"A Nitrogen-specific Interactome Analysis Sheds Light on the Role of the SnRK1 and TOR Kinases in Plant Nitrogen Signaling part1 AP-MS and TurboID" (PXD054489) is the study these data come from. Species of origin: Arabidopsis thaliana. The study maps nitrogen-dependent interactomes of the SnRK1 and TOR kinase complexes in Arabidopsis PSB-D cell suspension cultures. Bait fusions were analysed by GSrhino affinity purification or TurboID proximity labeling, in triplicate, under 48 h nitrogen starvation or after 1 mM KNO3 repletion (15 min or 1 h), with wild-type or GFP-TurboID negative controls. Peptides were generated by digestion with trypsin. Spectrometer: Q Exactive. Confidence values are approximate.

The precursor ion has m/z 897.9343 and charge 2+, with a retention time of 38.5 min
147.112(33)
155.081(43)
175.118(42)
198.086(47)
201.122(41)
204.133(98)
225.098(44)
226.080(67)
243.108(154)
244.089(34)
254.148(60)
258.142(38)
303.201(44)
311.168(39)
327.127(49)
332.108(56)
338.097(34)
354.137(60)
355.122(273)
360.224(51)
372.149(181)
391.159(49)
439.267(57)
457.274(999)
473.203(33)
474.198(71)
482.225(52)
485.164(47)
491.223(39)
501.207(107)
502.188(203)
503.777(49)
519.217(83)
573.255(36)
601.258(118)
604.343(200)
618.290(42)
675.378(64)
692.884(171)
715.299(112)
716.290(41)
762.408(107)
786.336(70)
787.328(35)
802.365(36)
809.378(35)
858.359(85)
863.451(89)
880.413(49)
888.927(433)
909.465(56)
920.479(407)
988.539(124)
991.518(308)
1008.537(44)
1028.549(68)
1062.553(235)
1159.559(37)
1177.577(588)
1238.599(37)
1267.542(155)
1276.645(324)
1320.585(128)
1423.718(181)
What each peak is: y1 = 147.11; internal-PG = 155.08; y2 = 204.13; b2-H2O = 225.10; b2-NH3 = 226.08; b2 = 243.11; internal-NE = 244.09; internal-PGV = 254.15; y3 = 303.20; internal-PGVG = 311.17; b3-H2O = 354.14; b3-NH3 = 355.12; y4 = 360.22; b3 = 372.15; internal-NEF = 391.16; y5 = 457.27; a4 = 491.22; b4-H2O = 501.21; b4-NH3 = 502.19; b4 = 519.22; b5-NH3 = 601.26; y6 = 604.34; b5 = 618.29; y7 = 675.38; b6-H2O = 715.30; b6-NH3 = 716.29; y8 = 762.41; b7-H2O = 786.34; b7-NH3 = 787.33; b8-NH3 = 858.36; y9 = 863.45; precursor-H2O^2 = 888.93; y10 = 920.48; y11 = 991.52; y12 = 1062.55; y13-H2O = 1159.56; y13 = 1177.58; y14 = 1276.65; b13-H2O = 1320.59; y15 = 1423.72
Candidates, best first:
- QNEFVDAAGTSAFPGVGK: 99%
Error: -2.4 ppm
Observed mass: 1793.854 Da
Order not fixed by the main ion series: Q1-N2